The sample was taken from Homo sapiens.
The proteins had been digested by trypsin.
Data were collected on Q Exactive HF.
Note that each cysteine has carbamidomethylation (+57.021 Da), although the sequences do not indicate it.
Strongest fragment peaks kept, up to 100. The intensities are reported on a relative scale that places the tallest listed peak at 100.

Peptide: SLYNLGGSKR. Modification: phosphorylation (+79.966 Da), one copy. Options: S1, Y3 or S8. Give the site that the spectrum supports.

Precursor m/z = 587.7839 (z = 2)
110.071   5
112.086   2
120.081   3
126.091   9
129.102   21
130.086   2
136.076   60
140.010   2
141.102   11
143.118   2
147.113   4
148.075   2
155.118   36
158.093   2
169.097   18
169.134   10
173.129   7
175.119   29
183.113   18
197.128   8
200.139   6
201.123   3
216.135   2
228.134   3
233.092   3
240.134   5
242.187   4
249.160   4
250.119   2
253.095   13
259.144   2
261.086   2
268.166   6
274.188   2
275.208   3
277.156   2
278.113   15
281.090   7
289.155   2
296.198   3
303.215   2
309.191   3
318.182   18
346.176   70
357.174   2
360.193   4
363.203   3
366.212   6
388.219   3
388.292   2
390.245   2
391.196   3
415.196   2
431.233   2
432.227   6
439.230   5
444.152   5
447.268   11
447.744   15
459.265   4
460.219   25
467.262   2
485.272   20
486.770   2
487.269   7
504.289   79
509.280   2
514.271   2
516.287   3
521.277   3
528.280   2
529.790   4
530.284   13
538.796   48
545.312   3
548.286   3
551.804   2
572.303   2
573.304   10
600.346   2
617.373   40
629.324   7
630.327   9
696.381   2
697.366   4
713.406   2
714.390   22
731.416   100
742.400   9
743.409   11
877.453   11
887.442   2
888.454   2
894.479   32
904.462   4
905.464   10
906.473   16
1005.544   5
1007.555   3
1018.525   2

Supporting ion data: b2 at 281.090, y8++ at 447.744 and y8 at 894.479. Fit: S1, not Y3. Checked against y5 at 504.289, y6 at 617.373 and y7 at 731.416: S1 fits, no fit for S8. S(+79.97)LYNLGGSKR, with S1 as the site.

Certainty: very high
Identified fragments: 731.416 [y7] | 504.289 [y5] | 346.176 [b3-H3PO4] | 136.076 [imm. Y] | 538.796 [precursor-H3PO4++] | 617.373 [y6] | 894.479 [y8] | 175.119 [y1] | 460.219 [b4-H3PO4] | 714.390 [y7-NH3] | 183.113 [b2-H3PO4] | 447.744 [y8++] | 278.113 [int(YN)] | 253.095 [a2] | 877.453 [y8-NH3] | 447.268 [y4] | 573.304 [b5-H3PO4] | 630.327 [b6-H3PO4] | 281.090 [b2] | 200.139 [int(NL-CO)] | 366.212 [y7++] | 439.230 [y8-NH3++] | 444.152 [b3] | 249.160 [int(LY-CO)] | 1007.555 [y9] | 309.191 [y6++] | 228.134 [int(NL)] | 391.196 [int(LYN)] | 390.245 [y3] | 600.346 [y6-NH3] | 158.093 [y1-NH3] | 713.406 [y7-H2O] | 277.156 [int(LY)] | 112.086 [imm. R-NH3] | 303.215 [y2] | 140.010 [a1] | 216.135 [int(SK)] | 250.119 [int(YN-CO)]